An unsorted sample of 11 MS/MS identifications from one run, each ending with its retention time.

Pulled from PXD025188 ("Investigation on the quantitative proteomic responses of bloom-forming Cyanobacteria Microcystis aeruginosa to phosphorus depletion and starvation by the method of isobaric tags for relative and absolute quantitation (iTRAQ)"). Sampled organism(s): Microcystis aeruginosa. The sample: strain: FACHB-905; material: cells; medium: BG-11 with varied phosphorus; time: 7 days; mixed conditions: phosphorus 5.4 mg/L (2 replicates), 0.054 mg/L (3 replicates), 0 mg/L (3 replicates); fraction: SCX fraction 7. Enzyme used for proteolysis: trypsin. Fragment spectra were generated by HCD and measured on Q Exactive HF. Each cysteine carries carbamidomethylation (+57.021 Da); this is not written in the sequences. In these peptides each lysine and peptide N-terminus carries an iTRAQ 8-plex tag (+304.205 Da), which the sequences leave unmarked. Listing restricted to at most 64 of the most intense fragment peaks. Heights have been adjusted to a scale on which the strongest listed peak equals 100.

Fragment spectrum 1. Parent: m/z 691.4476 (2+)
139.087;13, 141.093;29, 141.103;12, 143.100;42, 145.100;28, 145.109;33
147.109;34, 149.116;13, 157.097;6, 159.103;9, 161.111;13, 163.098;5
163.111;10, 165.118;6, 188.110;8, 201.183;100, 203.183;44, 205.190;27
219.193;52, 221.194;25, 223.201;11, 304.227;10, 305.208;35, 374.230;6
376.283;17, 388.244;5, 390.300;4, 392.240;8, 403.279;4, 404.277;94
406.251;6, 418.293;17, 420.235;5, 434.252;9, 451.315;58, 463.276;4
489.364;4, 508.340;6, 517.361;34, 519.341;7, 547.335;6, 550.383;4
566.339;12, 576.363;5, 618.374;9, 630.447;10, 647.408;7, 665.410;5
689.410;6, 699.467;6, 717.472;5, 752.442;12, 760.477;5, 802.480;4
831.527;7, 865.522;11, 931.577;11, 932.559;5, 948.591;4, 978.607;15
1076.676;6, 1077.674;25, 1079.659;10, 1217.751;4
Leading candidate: VILSVDK
Probability correct: 99%
Annotation: 404.277 b1, 451.315 y1, 305.208 cleaved tag, 517.361 b2, 376.283 a1, 978.607 y6, 566.339 y2, 752.442 y4, 931.577 b6, 865.522 y5, 630.447 b3, 647.408 y3-H2O, 699.467 b4-H2O, 717.472 b4, 665.410 y3, 489.364 a2
RT: 25.9 min

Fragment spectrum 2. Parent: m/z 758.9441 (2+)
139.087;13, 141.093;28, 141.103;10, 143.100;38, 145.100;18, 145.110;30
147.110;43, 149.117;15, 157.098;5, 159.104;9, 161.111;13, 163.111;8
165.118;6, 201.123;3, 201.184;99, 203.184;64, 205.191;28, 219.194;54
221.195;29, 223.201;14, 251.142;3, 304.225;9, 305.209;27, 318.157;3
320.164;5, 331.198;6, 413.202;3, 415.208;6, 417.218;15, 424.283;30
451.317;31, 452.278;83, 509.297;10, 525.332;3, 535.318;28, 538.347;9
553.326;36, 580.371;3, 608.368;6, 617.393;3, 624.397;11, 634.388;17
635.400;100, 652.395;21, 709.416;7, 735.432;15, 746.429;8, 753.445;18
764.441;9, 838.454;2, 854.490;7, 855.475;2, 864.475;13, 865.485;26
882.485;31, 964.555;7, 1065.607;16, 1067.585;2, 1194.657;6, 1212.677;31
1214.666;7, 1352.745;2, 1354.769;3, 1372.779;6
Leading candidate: FTVTEPSK
Probability correct: 99%
Annotation: 635.400 y3, 452.278 b1, 553.326 b2, 451.317 y1, 882.485 b5, 424.283 a1, 535.318 b2-H2O, 305.209 cleaved tag, 865.485 y5, 652.395 b3, 753.445 b4, 634.388 b3-H2O, 1065.607 y7, 735.432 b4-H2O, 864.475 b5-H2O, 624.397 a3, 764.441 y4, 538.347 y2, 746.429 y4-H2O, 964.555 y6, 854.490 a5, 525.332 a2, 617.393 y3-H2O, 201.123 internal-TV
RT: 22.6 min

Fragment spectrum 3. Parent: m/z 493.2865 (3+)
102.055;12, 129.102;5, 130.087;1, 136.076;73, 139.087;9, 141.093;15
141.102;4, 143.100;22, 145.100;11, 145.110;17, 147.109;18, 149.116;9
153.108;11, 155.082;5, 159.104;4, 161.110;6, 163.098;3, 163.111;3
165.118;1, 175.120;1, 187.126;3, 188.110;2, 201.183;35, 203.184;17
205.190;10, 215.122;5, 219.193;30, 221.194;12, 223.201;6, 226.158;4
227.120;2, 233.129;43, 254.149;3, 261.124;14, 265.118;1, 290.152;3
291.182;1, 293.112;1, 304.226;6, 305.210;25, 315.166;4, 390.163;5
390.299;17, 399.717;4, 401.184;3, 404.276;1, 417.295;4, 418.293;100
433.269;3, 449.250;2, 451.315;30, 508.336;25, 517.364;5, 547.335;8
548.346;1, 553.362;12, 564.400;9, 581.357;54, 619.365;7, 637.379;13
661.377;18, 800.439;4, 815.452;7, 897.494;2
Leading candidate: IYPYEGK
Probability correct: 99%
Annotation: 418.293 b1, 136.076 immonium Y, 581.357 b2, 233.129 internal-YP-CO, 451.315 y1, 305.210 cleaved tag, 508.336 y2, 390.299 a1, 261.124 internal-YP, 637.379 y3, 553.362 a2, 102.055 immonium E, 619.365 y3-H2O, 390.163 internal-PYE, 800.439 y4, 897.494 y5, 449.250 y5++, 293.112 internal-YE, 265.118 internal-YE-CO
RT: 23.2 min

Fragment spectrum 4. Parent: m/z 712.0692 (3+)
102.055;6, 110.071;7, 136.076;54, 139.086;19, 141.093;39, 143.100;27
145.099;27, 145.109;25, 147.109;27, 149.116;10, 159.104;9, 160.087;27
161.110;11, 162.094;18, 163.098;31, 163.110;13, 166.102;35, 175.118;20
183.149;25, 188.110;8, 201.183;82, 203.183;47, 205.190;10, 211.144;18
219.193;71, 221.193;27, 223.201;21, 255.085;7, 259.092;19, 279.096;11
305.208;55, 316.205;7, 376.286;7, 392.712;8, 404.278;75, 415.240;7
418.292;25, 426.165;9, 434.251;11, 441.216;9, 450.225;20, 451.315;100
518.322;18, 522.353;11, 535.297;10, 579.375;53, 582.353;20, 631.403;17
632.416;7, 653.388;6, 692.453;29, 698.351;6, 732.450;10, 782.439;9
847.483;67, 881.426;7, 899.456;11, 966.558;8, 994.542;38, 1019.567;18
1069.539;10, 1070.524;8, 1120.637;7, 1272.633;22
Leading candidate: VNLTDFYDAVLGAK
Probability correct: 99%
Annotation: 451.315 y1, 404.278 b1, 847.483 b5, 305.208 cleaved tag, 136.076 immonium Y, 579.375 y3, 994.542 b6, 692.453 y4, 1272.633 b8, 518.322 b2, 631.403 b3, 522.353 y2, 732.450 b4, 426.165 internal-DFY, 376.286 a1
RT: 45.1 min

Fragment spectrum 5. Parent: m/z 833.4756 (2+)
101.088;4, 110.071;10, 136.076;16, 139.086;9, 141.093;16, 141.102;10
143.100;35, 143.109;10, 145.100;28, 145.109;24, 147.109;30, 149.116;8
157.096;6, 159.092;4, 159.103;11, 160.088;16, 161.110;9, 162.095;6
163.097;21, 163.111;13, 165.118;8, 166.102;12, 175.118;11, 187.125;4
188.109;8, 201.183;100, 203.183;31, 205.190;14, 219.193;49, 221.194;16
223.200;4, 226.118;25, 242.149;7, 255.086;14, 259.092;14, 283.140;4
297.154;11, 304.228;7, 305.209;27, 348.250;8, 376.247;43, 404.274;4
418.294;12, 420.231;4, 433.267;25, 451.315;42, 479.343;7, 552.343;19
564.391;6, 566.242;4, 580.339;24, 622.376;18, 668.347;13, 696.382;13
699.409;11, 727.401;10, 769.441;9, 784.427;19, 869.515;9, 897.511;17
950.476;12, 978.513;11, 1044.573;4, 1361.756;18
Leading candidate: AGFFGLFGNK
Probability correct: 99%
Annotation: 376.247 b1, 451.315 y1, 305.209 cleaved tag, 433.267 b2, 580.339 b3, 784.427 b5, 552.343 a3, 622.376 y3, 897.511 b6, 699.409 a4, 727.401 b4, 769.441 y4, 869.515 a6, 348.250 a1, 1044.573 b7
RT: 42.4 min

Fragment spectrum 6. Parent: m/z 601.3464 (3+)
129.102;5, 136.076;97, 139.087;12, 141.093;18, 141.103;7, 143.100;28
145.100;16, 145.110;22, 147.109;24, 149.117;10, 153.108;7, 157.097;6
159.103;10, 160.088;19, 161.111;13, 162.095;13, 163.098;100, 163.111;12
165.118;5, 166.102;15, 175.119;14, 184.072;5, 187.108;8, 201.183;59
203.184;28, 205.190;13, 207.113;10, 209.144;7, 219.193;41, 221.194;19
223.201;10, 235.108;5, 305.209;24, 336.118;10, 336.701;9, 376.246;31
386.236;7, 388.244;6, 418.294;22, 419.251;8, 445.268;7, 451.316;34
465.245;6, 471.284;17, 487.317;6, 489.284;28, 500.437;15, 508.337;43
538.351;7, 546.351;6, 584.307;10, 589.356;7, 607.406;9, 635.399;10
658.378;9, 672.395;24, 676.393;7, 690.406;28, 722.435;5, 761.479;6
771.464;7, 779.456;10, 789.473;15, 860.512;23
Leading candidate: ALGGSVAYGDVGK
Probability correct: 99%
Annotation: 136.076 immonium Y, 508.337 y2, 451.316 y1, 376.246 b1, 690.406 b5, 672.395 b5-H2O, 305.209 cleaved tag, 860.512 b7, 789.473 b6, 336.118 internal-YGD, 779.456 y5, 607.406 y3, 771.464 b6-H2O, 761.479 a6, 546.351 b3, 722.435 y4
RT: 24.3 min

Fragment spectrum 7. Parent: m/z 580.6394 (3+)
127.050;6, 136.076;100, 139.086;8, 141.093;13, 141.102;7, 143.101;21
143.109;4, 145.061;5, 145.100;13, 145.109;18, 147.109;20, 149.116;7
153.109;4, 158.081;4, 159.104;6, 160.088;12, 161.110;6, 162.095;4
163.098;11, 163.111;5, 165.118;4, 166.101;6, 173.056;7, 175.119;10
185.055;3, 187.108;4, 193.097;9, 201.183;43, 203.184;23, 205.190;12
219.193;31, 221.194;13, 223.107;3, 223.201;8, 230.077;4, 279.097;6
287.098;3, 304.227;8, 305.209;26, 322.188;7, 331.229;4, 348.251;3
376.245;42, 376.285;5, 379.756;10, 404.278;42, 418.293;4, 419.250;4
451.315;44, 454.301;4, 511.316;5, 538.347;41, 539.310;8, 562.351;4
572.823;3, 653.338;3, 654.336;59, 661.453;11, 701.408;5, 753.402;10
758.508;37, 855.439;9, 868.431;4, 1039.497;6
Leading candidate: AYDVDGGGYSK
Probability correct: 99%
Annotation: 136.076 immonium Y, 654.336 b3, 451.315 y1, 376.245 b1, 538.347 y2, 305.209 cleaved tag, 753.402 b4, 855.439 y6-NH3, 539.310 b2, 1039.497 b8, 511.316 a2, 701.408 y3, 230.077 internal-DGG, 868.431 b5, 348.251 a1, 287.098 internal-DGGG
RT: 20.1 min

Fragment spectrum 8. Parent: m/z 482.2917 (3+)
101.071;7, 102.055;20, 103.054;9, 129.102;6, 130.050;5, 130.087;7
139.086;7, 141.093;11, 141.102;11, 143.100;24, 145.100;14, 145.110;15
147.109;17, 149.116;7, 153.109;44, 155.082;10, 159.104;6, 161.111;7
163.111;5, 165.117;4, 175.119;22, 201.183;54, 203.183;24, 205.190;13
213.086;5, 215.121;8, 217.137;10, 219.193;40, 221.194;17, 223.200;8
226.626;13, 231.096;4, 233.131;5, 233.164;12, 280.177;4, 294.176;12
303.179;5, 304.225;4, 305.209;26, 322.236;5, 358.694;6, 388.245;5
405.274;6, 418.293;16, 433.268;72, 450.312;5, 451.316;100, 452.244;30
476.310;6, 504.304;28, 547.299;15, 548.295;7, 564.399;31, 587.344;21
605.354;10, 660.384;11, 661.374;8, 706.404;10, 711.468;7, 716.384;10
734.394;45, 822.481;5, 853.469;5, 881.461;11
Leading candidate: QATEFLK
Probability correct: 99%
Annotation: 451.316 y1, 433.268 b1, 734.394 b4, 564.399 y2, 504.304 b2, 305.209 cleaved tag, 587.344 b3-H2O, 102.055 immonium E, 881.461 b5, 605.354 b3, 716.384 b4-H2O, 706.404 a4, 101.071 immonium Q, 711.468 y3, 405.274 a1, 476.310 a2, 853.469 a5
RT: 23.9 min

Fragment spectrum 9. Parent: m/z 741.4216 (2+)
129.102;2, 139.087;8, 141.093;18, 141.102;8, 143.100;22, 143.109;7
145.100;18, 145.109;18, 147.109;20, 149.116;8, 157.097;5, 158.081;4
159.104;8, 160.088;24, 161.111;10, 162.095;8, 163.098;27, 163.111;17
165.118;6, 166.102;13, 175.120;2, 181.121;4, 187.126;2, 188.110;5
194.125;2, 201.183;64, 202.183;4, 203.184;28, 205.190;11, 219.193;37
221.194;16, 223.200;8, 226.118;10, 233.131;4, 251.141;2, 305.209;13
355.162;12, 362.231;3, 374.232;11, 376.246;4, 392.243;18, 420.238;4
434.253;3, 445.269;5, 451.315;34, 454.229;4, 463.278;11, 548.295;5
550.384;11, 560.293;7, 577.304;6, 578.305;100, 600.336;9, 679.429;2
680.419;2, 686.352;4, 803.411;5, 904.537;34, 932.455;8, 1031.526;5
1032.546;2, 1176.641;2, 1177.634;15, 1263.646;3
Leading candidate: SADPQEVK
Probability correct: 99%
Annotation: 578.305 b3, 904.537 y5, 451.315 y1, 392.243 b1, 305.209 cleaved tag, 355.162 internal-PQE, 550.384 y2, 463.278 b2, 932.455 b6, 560.293 b3-H2O, 803.411 b5, 1031.526 b7, 445.269 b2-H2O, 454.229 internal-PQEV, 679.429 y3
RT: 15.0 min

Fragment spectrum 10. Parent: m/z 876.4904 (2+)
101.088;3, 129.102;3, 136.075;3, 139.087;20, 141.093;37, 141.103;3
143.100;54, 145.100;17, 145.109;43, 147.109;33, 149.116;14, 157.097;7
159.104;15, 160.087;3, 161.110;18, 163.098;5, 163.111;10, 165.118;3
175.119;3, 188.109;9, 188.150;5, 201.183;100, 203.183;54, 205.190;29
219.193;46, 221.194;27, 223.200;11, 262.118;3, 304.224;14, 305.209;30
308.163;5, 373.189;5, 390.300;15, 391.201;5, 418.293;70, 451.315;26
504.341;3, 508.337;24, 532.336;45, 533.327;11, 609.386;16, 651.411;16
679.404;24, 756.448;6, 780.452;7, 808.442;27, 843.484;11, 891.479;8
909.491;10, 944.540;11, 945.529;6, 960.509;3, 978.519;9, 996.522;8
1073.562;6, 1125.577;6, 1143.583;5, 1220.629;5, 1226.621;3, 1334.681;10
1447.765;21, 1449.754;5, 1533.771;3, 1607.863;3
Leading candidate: LNFETSFTGK
Probability correct: 99%
Annotation: 418.293 b1, 532.336 b2, 305.209 cleaved tag, 808.442 b4, 451.315 y1, 508.337 y2, 679.404 b3, 609.386 y3, 651.411 a3, 390.300 a1, 944.540 y6, 843.484 y5, 1334.681 y9, 909.491 b5, 978.519 b6-H2O, 996.522 b6, 891.479 b5-H2O, 780.452 a4, 756.448 y4, 1125.577 b7-H2O, 1073.562 y7, 1143.583 b7, 1220.629 y8, 1226.621 b8-H2O, 504.341 a2
RT: 33.9 min

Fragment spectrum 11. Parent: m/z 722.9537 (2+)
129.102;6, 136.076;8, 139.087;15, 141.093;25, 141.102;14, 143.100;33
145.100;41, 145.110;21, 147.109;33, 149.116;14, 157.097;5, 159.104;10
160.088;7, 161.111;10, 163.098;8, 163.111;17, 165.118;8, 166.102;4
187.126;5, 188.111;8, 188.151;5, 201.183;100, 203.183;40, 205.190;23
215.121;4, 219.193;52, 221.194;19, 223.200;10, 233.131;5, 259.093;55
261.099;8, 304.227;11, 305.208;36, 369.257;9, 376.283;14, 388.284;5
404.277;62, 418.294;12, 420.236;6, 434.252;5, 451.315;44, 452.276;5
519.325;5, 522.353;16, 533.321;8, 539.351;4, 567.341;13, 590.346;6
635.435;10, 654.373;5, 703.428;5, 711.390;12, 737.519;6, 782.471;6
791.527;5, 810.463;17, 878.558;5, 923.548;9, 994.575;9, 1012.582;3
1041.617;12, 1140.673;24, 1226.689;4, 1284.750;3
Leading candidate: VYSGVLAK
Probability correct: 99%
Annotation: 404.277 b1, 451.315 y1, 305.208 cleaved tag, 810.463 b5, 522.353 y2, 376.283 a1, 567.341 b2, 1041.617 y7, 711.390 b4, 635.435 y3, 923.548 b6, 994.575 b7, 136.076 immonium Y, 782.471 a5, 654.373 b3, 878.558 y6, 791.527 y5, 539.351 a2
RT: 25.0 min